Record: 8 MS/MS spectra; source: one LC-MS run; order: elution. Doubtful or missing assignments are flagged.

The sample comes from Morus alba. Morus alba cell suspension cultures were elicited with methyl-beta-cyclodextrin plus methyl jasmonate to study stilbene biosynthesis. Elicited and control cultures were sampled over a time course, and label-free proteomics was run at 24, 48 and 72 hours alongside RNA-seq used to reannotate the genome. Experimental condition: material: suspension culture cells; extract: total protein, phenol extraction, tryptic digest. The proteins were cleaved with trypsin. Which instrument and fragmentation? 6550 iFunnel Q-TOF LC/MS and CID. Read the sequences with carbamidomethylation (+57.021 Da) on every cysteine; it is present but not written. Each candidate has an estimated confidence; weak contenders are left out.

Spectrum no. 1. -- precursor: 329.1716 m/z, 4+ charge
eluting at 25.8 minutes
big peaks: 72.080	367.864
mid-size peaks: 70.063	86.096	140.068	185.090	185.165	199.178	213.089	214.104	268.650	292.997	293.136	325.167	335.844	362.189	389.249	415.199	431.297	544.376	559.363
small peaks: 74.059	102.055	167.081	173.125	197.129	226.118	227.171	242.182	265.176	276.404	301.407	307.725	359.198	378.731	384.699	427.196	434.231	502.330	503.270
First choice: (pyro)-QTPHVVELDHR
Match probability: 75%
Explained peaks:
70.063,immonium P
72.080,immonium V
74.059,immonium T
86.096,immonium L/I
102.055,immonium E
185.090,a2
213.089,b2
214.104,y3++
301.407,y10++++
367.864,y9+++
384.699,y6++
427.196,y3
434.231,y7++

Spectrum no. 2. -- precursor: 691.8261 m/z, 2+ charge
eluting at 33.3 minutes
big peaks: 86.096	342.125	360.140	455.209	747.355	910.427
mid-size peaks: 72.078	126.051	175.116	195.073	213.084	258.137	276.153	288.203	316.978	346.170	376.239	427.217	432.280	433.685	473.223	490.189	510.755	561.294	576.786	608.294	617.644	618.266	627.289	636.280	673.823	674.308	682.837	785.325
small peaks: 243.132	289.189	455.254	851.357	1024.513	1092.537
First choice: ETEIYGEEGSIR
Match probability: 99%
Modifications: none
Error: +1.1 ppm
Explained peaks:
86.096,immonium L/I
175.116,y1
213.084,b2-H2O
243.132,internal EI
288.203,y2
342.125,b3-H2O
360.140,b3
455.209,b4-H2O
473.223,b4
561.294,y5
576.786,y10++
608.294,a5
618.266,b5-H2O
636.280,b5
747.355,y7
910.427,y8

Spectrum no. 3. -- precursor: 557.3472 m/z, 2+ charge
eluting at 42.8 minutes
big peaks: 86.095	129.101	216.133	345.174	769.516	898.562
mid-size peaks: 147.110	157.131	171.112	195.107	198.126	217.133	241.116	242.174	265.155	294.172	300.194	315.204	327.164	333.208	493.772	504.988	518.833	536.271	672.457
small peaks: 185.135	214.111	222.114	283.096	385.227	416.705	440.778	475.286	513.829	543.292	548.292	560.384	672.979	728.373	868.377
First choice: SKEPILLSVK
Match probability: 99%
Modifications: none
Error: -0.6 ppm
Explained peaks:
86.095,immonium L/I
129.101,y1-H2O
147.110,y1
198.126,b2-H2O
216.133,b2
315.204,y3-H2O
327.164,b3-H2O
333.208,y3
345.174,b3
440.778,y8-H2O++
475.286,b9-H2O++
513.829,y9++
672.457,y6
769.516,y7
898.562,y8

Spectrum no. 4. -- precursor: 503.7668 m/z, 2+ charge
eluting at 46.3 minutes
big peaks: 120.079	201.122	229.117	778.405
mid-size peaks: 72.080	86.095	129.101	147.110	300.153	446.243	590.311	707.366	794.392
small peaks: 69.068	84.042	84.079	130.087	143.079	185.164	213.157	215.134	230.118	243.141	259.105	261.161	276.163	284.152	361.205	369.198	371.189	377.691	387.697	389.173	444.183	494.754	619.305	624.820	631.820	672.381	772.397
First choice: DLAAQFDVK
Match probability: 99%
Modifications: none
Error: +5.9 ppm
Explained peaks:
72.080,immonium V
84.079,immonium K-NH3
86.095,immonium L/I
120.079,immonium F
129.101,y1-H2O
130.087,y1-NH3
143.079,internal AA
147.110,y1
201.122,a2
229.117,b2
300.153,b3
361.205,y3
371.189,b4
446.243,y8++
494.754,parent-H2O++
619.305,y5-NH3
707.366,y6
778.405,y7

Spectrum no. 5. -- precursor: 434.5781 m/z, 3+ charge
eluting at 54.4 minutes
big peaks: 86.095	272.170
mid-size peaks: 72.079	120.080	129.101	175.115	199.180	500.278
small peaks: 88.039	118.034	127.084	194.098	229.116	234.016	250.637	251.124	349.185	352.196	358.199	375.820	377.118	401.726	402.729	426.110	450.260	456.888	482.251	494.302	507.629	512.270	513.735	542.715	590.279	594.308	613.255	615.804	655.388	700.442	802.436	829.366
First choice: VKIEFNALDPR
Match probability: 60%
Explained peaks:
72.079,immonium V
86.095,immonium L/I
88.039,immonium D
120.080,immonium F
229.116,internal LD
272.170,y2
401.726,b7++
500.278,y4
802.436,b7

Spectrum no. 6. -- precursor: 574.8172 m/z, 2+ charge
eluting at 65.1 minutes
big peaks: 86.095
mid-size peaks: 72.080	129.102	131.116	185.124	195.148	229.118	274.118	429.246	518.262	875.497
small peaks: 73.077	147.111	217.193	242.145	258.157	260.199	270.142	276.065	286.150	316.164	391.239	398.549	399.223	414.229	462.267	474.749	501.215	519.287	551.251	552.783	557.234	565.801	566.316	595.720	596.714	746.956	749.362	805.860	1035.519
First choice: LCSNVLAMIK
Match probability: 90%
Modifications: only the fixed ones
Error: +9.1 ppm
Explained peaks:
72.080,immonium V
86.095,immonium L/I
129.102,y1-H2O
147.111,y1
185.124,internal LA
274.118,b2
316.164,internal LAM
391.239,y3
414.229,internal SNVL
429.246,y8-H2O++
462.267,y4
518.262,y9++
557.234,b5-NH3
565.801,parent-H2O++
875.497,y8
1035.519,y9

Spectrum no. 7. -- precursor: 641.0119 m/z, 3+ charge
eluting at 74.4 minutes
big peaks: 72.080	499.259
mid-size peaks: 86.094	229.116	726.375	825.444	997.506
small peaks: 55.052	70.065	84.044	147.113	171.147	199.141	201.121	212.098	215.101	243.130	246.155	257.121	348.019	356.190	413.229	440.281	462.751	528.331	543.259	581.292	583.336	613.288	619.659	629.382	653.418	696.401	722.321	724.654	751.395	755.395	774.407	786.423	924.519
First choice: DIQQQLVVPNWDQPLK
Match probability: 90%
Modifications: none
Error: +1.7 ppm
Explained peaks:
70.065,immonium P
72.080,immonium V
84.044,immonium Q-NH3
86.094,immonium L/I
147.113,y1
201.121,a2
229.116,b2
499.259,y8++
613.288,b5
726.375,b6
774.407,y13-NH3++
786.423,y6
825.444,b7
924.519,b8
997.506,y8

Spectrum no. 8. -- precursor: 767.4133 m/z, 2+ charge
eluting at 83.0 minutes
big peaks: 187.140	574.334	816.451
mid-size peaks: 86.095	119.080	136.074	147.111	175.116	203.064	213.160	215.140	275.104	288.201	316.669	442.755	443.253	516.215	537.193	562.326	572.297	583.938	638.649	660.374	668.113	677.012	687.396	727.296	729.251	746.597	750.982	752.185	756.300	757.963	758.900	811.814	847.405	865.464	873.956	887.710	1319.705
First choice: TLFDLQEISAQIR
Match probability: 90%
Modifications: none
Error: -5.1 ppm
Explained peaks:
86.095,immonium L/I
175.116,y1
187.140,a2
215.140,b2
288.201,y2
572.297,b5-H2O
574.334,y5
687.396,y6
758.900,parent-NH3++
816.451,y7
847.405,b7
1319.705,y11